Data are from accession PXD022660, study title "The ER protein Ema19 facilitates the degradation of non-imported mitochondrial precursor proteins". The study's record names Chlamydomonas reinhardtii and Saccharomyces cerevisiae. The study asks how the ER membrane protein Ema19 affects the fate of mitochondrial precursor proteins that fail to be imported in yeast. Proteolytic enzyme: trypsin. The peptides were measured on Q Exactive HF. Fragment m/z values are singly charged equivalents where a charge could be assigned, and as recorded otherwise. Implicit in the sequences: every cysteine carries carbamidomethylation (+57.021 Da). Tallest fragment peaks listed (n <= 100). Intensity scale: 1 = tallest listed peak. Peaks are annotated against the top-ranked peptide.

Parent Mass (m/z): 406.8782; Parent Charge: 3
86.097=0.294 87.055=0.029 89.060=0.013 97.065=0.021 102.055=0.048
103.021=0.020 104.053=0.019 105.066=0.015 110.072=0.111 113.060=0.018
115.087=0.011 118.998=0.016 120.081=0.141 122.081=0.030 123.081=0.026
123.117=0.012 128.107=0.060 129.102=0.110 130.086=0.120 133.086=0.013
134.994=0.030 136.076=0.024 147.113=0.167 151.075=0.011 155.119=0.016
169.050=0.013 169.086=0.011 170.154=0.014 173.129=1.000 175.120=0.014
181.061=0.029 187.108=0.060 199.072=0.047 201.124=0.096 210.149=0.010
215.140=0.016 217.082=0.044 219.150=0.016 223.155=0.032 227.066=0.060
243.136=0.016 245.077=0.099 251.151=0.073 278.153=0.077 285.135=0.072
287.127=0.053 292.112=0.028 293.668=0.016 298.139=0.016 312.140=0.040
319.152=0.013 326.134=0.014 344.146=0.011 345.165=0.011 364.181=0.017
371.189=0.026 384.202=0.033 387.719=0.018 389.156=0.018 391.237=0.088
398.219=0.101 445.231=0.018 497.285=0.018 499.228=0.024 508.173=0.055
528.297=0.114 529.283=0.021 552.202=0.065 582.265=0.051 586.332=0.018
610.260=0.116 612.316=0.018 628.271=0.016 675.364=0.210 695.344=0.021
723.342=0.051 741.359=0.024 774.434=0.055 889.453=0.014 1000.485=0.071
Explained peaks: 147.113 -> y1; 278.153 -> y2; 391.237 -> y3; 528.297 -> y4; 675.364 -> y5; 774.434 -> y6; 387.719 -> y6^2; 889.453 -> y7; 445.231 -> y7^2; 201.124 -> b2; 129.102 -> y1-18; 130.086 -> y1-17; 1000.485 -> y8-18; 173.129 -> a2; 215.140 -> internal IE-28; 217.082 -> internal ED-28; 223.155 -> internal HL-28; 227.066 -> internal ED-18; 243.136 -> internal IE; 245.077 -> internal ED; 251.151 -> internal HL; 285.135 -> internal FH; 326.134 -> internal EDV-18; 344.146 -> internal EDV; 384.202 -> internal VFH; 398.219 -> internal FHL; 497.285 -> internal VFHL; 499.228 -> internal DVFH; 86.097 -> immonium L/I; 102.055 -> immonium E; 104.053 -> immonium M; 110.072 -> immonium H; 120.081 -> immonium F
Putative IDs: {"SIEDVFHLMK": "secure"}
Modified residues: none
Chemical formula: C55H87N13O16S
Monoisotopic mass: 1217.6114 Da
Mass error: +1.1 ppm
Intensity explained: 73%
Bonds covered: 8 of 9
Protein: Eukaryotic translation initiation factor 3 subunit A (RPG1, P38249)
Location: 259-268
Organism: Saccharomyces cerevisiae
Observed mass: 1217.613 Da
Order not shown by the fragments: S1-I2